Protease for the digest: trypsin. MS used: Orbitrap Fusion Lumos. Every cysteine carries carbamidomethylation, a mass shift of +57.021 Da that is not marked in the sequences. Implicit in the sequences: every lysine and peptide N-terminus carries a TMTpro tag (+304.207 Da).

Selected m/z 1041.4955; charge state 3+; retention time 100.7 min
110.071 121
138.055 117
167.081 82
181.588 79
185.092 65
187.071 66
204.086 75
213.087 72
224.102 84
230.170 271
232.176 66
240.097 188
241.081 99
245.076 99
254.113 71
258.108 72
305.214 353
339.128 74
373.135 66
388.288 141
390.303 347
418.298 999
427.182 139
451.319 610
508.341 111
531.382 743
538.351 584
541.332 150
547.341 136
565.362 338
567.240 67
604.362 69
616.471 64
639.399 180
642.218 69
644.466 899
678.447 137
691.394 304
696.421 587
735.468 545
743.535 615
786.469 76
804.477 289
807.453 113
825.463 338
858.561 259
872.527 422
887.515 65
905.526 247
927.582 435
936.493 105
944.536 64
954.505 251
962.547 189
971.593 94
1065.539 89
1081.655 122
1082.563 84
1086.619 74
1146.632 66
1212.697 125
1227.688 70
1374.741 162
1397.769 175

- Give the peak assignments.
  451.319 [y1 +K] | 538.351 [y2 +S] | 639.399 [y3 +T] | 696.421 [y4 +G] | 825.463 [y5 +E] | 954.505 [y6 +E] | 1082.563 [y7 +Q] | 418.298 [b1 +I] | 531.382 [b2 +L] | 644.466 [b3 +L] | 743.535 [b4 +V] | 858.561 [b5 +D] | 807.453 [y5-H2O] | 936.493 [y6-H2O] | 1065.539 [y7-NH3] | 927.582 [b6-H3PO4] | 1081.655 [b8-H3PO4] | 1212.697 [b9-H3PO4] | 390.303 [a1] | 616.471 [a3] | 187.071 [internal-GE] | 240.097 [internal-EQ-H2O] | 245.076 [internal-ED] | 258.108 [internal-EQ] | 373.135 [internal-DEQ] | 305.214 [tag ion]

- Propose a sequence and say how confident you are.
  1) ILLVDS[Phospho]PGMGDGEDEQQEEGTSK, probability 99%

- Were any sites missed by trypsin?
  No.